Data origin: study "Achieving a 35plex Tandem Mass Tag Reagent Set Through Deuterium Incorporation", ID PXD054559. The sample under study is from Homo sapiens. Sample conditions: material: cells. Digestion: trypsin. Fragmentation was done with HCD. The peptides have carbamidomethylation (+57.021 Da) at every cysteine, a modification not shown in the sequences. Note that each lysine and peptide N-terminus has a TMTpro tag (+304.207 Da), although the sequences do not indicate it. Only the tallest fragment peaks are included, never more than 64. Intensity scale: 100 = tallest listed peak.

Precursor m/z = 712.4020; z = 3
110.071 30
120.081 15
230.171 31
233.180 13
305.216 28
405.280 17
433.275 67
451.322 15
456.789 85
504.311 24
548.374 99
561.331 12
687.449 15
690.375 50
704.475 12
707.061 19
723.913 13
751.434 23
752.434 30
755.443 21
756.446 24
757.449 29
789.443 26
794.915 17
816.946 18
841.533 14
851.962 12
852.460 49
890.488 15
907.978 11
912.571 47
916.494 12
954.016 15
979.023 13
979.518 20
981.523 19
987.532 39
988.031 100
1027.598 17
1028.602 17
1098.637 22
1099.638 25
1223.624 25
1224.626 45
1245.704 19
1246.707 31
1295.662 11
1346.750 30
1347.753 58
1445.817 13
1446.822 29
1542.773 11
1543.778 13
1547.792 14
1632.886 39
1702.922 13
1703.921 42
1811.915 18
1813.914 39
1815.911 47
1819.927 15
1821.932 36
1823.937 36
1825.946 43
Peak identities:
451.32: y1
548.37: y2
704.48: y3
841.53: y4
912.57: y5
456.79: y5++
1027.60: y6
1098.64: y7
1245.70: y8
1346.75: y9
1445.82: y10
1702.92: y13
851.96: y13++
433.28: b1
504.31: b2
561.33: b3
690.38: b4
789.44: b5
890.49: b6
1223.62: b9
687.45: y3-NH3
405.28: a1
110.07: imm H
120.08: imm F
305.22: cleaved tag
1028.60: y6 isotope
1099.64: y7 isotope
Shortlist: {"QAGEVTFADAHRPK": "99%"}
Calculated mass: 2134.1780 Da; Error: +2.9 ppm; Cleavages seen: 13 of 13; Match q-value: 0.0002; Protein match: Serine/arginine-rich splicing factor 5 (SRSF5, Q13243); Observed mass: 2134.184 Da